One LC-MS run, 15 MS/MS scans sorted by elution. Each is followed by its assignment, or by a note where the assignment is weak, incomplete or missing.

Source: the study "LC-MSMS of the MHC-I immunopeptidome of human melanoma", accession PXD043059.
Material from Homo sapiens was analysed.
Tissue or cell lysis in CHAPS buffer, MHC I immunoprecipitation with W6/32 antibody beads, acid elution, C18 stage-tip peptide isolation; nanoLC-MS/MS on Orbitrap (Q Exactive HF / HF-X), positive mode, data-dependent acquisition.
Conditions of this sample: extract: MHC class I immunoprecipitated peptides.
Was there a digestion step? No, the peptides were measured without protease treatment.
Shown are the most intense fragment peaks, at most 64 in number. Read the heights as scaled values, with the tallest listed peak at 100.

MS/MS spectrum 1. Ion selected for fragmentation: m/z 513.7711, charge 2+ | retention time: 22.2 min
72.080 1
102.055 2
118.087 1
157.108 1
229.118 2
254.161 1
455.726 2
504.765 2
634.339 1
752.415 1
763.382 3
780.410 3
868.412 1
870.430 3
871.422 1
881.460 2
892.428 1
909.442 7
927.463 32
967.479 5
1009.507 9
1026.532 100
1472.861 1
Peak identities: prec (1026.532); b7-NH3 (763.382); b7 (780.410); y8 (870.430); prec-H2O++ (504.765); imm E (102.055); y2-H2O (229.118); b6-NH3 (634.339); y1 (118.087); b2 (254.161); imm V (72.080); b8-NH3 (892.428); a7 (752.415)
Peptide: RPRPSGEEV [strong]
Error: +2.2 ppm | Intensity explained: 66% | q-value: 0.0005 | Protein's organism: Homo sapiens

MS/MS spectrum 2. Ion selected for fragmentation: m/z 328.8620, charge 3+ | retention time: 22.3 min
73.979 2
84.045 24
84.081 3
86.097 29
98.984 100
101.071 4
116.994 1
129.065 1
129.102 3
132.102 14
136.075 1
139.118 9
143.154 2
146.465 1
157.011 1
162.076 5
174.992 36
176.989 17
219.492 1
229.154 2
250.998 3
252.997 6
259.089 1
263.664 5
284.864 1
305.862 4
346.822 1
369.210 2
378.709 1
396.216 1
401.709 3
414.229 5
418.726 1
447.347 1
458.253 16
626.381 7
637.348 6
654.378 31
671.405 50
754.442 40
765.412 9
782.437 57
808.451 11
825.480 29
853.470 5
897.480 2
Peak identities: -
Peptide: unidentified

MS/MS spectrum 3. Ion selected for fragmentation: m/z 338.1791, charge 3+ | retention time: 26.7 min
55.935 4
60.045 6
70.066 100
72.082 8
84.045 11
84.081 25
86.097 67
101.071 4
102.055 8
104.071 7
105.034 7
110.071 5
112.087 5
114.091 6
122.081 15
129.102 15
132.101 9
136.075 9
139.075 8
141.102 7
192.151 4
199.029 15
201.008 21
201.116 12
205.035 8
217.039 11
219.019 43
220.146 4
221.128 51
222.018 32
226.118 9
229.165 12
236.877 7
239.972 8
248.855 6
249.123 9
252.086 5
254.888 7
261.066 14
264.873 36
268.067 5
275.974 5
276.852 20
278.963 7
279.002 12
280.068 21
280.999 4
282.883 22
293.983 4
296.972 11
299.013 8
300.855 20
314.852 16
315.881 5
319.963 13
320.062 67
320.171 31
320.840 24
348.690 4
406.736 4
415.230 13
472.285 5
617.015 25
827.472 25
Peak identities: -
Peptide: no confident match

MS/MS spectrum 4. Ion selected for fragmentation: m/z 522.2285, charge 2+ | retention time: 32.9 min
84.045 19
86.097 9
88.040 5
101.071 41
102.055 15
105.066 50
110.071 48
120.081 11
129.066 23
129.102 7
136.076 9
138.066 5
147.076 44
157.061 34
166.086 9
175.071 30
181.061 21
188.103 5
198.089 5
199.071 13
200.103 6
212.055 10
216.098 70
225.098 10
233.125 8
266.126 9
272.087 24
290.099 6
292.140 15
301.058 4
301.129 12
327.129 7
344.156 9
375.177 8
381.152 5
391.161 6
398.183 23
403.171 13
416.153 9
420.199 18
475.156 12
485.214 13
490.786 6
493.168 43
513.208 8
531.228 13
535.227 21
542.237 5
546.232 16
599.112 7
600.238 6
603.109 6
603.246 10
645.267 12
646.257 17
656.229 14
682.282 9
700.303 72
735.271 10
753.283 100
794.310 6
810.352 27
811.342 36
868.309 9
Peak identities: y6 (700.303); b2 (216.098); imm H (110.071); imm Q (101.071); y7-NH3 (811.342); y7-H2O (810.352); PGHQD internal (535.227); imm Q-NH3 (84.045); QPGH internal (420.199); y4 (546.232); PGH internal (292.140); b2-NH3 (199.071); imm F (120.081); y5 (603.246); b3 (344.156); y1 (166.086); b3-NH3 (327.129); y3-H2O (391.161); HQD internal (381.152); b2-H2O (198.089); imm D (88.040); a2 (188.103)
Peptide: SQQPGHQDF [strong]
Error: -4.2 ppm | Intensity explained: 40% | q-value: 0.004 | Protein's organism: Homo sapiens

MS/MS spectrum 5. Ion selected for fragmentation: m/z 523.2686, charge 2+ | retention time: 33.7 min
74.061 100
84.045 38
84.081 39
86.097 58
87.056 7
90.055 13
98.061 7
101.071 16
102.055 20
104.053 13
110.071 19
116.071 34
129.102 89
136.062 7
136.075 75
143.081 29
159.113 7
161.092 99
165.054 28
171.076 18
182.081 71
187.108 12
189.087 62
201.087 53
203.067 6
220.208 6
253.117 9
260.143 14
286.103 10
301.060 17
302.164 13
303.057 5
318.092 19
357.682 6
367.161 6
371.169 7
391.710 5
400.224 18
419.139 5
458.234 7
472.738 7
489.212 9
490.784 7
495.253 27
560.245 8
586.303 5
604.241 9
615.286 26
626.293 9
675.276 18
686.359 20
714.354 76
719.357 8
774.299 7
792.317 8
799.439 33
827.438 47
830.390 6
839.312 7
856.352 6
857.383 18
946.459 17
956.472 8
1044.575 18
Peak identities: b6 (714.354); imm L/I (86.097); y2-H2O (201.087); b7 (827.438); imm E-H2O (84.045); a7 (799.439); imm E (102.055); a6 (686.359); y8 (946.459); imm Q (101.071); y1 (90.055); b2 (187.108); b8 (956.472); a2 (159.113); b4 (458.234); b6++ (357.682)
Peptide: VSDRQQLEA [very strong]
Error: +2.5 ppm | Intensity explained: 29% | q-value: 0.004 | Protein's organism: Homo sapiens
Probable second peptide in the scan: TSDDMKNAY [z=2] - y1 (182.081); b2 (189.087); y2 (253.117); y3 (367.161); b4 (419.139); y4 (495.253); y5 (626.293); b7 (792.317); y7 (856.352)

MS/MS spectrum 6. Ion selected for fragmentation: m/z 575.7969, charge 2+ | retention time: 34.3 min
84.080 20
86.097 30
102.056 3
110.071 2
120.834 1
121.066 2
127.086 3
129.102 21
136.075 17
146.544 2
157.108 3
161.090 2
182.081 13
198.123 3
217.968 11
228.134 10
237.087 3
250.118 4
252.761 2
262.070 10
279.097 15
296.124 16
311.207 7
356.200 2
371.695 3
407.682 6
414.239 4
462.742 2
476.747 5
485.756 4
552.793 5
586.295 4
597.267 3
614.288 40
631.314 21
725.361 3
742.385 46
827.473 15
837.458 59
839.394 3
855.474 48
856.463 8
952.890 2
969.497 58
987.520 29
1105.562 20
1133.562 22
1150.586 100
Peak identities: prec (1150.586); b7-H2O (837.458); b7 (855.474); b6 (742.385); b5 (614.288); imm L/I (86.097); imm K-NH3 (84.080); imm Y (136.075); y2 (296.124); y2-NH3 (279.097); a7 (827.473); y1 (182.081); LN internal (228.134); b8-NH3++ (476.747); a5 (586.295); b5-NH3 (597.267); b6-NH3 (725.361); imm E (102.056); b6++ (371.695); b3 (356.200)
Peptide: RQAEEKLNY [very strong]
Error: +1.2 ppm | Intensity explained: 64% | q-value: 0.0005 | Protein's organism: Homo sapiens

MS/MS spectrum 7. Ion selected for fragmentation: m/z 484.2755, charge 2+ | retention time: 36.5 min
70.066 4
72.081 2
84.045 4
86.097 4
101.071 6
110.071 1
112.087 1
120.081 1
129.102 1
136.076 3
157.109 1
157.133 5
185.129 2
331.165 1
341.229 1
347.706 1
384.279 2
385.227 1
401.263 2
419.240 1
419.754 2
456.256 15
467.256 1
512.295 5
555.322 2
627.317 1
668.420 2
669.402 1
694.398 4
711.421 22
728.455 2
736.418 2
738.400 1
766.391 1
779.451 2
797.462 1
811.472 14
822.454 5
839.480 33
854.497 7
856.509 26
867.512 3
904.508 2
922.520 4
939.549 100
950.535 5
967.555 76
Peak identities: y7 (839.480); b7 (711.421); a2 (101.071); y7-NH3 (822.454); imm Q-NH3 (84.045); b7-NH3 (694.398); imm V (72.081); y5 (555.322); imm R-NH3 (112.087); imm H (110.071); b7-NH3++ (347.706); y4-NH3 (467.256); y3 (385.227)
Peptide: AGQRAVKTH [very weak]

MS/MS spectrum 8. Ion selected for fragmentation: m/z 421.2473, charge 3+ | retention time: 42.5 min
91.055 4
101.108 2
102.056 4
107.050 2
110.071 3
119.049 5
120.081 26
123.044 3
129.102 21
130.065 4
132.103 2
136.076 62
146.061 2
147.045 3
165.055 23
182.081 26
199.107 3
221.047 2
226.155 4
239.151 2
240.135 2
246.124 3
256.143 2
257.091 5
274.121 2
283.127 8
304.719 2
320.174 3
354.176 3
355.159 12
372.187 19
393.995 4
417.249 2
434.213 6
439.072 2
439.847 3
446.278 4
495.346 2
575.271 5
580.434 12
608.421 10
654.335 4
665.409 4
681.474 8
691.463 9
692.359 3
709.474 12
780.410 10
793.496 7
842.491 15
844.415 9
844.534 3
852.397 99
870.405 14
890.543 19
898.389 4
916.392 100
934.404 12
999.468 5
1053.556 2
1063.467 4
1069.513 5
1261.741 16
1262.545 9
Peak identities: imm Y (136.076); y1 (182.081); b2-H2O++ (120.081); y7 (890.543); b3 (372.187); b3-NH3 (355.159); PKRIIT internal (709.474); PKRII internal (608.421); y2 (283.127); y6 (793.496); y5 (665.409); b3-H2O (354.176); a1 (101.108); b2-NH3 (240.135); b2-H2O (239.151)
Peptide: KQDPKRIITY [very strong]
Error: +0.8 ppm | Intensity explained: 31% | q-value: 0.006 | Protein's organism: Homo sapiens

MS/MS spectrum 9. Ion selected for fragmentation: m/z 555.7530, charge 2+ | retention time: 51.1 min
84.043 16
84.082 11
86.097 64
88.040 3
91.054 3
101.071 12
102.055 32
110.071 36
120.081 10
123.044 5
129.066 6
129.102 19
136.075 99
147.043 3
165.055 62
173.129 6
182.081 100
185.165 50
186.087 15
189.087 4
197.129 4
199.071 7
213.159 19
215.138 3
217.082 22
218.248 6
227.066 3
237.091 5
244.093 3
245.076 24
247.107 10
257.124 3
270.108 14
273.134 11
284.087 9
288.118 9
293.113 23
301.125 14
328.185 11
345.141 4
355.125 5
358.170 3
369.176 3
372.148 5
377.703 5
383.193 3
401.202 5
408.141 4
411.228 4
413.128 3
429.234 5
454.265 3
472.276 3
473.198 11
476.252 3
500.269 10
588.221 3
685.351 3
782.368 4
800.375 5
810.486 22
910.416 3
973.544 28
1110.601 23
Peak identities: y1 (182.081); imm Y (136.075); imm L/I (86.097); a2 (185.165); imm E (102.055); DE internal (245.076); y2-H2O (293.113); DT internal (217.082); b2 (213.159); imm E-H2O (84.043); GQ internal (186.087); DTA-H2O internal (270.108); imm Q (101.071); b3 (328.185); b5 (500.269); DTA internal (288.118); DT-H2O internal (199.071); AG internal (129.066); b8 (800.375); b4 (429.234); AGQD internal (372.148); b4-H2O (411.228); b8-H2O (782.368); y3-H2O (408.141); DTAG internal (345.141); DT-CO internal (189.087); a5 (472.276); AGQ internal (257.124); QD internal (244.093); TAGQ internal (358.170); b7 (685.351); imm D (88.040); DE-H2O internal (227.066)
Peptide: LVDTAGQDEY [very strong]
Error: +3.4 ppm | Intensity explained: 64% | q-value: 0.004

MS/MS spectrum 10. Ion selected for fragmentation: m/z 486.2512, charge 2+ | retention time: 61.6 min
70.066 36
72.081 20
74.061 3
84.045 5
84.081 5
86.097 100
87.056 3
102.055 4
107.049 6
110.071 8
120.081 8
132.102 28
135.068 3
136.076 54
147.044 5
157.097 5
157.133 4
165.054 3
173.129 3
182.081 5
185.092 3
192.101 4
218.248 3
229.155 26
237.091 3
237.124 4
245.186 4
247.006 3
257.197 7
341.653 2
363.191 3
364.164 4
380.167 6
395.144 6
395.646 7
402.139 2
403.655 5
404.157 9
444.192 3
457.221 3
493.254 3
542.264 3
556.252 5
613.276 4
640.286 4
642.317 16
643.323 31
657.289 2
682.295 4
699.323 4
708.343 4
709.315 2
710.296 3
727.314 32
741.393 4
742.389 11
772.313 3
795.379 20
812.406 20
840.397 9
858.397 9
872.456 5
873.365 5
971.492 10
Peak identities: imm L/I (86.097); imm Y (136.076); imm P (70.066); b7 (727.314); y1 (132.102); a8 (812.406); prec (971.492); b8 (840.397); imm H (110.071); HAGN internal (380.167); a2 (157.097); b5 (556.252); y2 (245.186); PYHAGN internal (640.286); b7++ (364.164); a7 (699.323); b6 (613.276); b7-NH3 (710.296); b2 (185.092); imm N (87.056); b7-H2O (709.315)
Peptide: SPYHAGNLL [moderate]

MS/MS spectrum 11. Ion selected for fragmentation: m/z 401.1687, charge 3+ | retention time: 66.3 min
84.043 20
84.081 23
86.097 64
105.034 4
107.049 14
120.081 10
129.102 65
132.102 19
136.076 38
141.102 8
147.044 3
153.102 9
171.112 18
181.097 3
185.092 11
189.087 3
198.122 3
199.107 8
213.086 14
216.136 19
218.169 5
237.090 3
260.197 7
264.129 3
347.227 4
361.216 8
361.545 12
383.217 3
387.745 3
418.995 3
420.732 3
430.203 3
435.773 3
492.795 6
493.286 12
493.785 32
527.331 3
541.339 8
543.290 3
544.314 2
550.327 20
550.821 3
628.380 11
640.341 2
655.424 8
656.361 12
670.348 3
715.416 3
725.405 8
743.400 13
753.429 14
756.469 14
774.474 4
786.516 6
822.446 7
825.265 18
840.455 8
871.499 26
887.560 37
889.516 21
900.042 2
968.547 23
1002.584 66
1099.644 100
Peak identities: -
Peptide: no peptide assigned

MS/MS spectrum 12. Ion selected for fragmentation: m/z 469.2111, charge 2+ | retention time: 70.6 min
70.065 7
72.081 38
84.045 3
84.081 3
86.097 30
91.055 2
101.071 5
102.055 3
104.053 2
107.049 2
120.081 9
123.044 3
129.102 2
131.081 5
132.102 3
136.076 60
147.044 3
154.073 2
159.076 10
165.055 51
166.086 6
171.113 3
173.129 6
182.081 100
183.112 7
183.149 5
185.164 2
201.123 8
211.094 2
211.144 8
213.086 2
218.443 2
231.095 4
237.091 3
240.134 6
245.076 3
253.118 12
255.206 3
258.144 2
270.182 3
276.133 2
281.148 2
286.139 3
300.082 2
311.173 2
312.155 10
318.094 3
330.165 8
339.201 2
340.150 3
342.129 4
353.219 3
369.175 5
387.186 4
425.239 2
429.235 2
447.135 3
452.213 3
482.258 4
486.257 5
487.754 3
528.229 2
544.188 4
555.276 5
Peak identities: y1 (182.081); imm Y (136.076); imm V (72.081); imm L/I (86.097); PL internal (211.144); imm P (70.065); PL-CO internal (183.149); DEP internal (342.129); b5 (544.188); imm E-H2O (84.045); b3 (318.094); b4 (447.135); DE internal (245.076); imm E (102.055); y2 (281.148); b3-H2O (300.082)
Peptide: DSDEPLVY [moderate]

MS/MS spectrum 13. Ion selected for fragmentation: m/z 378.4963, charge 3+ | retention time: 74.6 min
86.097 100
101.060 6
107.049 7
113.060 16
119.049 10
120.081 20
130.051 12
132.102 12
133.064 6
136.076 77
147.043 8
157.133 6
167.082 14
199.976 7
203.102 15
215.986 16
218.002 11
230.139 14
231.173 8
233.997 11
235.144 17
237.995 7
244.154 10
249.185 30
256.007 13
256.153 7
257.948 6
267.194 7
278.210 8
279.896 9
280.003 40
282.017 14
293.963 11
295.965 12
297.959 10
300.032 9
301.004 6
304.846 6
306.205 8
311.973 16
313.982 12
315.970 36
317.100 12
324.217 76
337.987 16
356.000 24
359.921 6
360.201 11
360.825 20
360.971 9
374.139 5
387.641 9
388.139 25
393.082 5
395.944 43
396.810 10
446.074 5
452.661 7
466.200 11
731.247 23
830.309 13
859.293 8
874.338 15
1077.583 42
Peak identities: -
Peptide: not identified

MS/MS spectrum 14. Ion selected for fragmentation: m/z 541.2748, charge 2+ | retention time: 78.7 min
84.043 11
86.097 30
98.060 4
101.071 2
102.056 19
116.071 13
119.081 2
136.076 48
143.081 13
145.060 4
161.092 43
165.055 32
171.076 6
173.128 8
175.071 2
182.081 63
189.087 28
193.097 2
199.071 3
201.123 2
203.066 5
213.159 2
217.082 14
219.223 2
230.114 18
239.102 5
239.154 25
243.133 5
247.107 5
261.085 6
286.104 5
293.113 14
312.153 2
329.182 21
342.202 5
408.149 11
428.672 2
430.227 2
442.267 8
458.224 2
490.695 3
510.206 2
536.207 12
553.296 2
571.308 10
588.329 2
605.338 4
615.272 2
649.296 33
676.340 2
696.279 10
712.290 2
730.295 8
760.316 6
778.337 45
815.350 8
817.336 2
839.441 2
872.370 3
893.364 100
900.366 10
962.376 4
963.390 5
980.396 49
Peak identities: y1 (182.081); imm Y (136.076); imm L/I (86.097); b3 (329.182); imm E (102.056); b2 (230.114); y2-H2O (293.113); b5 (571.308); b4 (442.267); VIE internal (342.202); b5-H2O (553.296); imm Q (101.071); b3-NH3 (312.153)
Peptide: TQVIEISEY [strong]
Error: +1.1 ppm | Intensity explained: 30% | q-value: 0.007 | Protein's organism: Homo sapiens

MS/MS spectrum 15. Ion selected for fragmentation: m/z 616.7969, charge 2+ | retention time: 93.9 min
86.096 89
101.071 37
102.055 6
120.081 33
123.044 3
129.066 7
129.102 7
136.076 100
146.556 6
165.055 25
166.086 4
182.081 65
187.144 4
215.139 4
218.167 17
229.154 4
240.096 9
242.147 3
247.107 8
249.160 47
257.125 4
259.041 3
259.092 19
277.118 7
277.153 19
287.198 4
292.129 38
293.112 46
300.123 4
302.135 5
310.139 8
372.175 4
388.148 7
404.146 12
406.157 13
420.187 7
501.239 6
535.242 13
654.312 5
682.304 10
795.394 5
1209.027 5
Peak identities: imm Y (136.076); imm L/I (86.096); y1 (182.081); a2 (249.160); y2-NH3 (293.112); y2-H2O (292.129); imm Q (101.071); imm F (120.081); EE internal (259.092); b2 (277.153); EEF internal (406.157); b4 (535.242); b5 (682.304); y2 (310.139); EF internal (277.118); y3-H2O (420.187); EEF-H2O internal (388.148); imm E (102.055); a5 (654.312); b6 (795.394); IEE internal (372.175); QQ internal (257.125)
Peptide: YIEEFLQQY [very strong]
Error: +2.5 ppm | Intensity explained: 80% | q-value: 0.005 | Protein's organism: Homo sapiens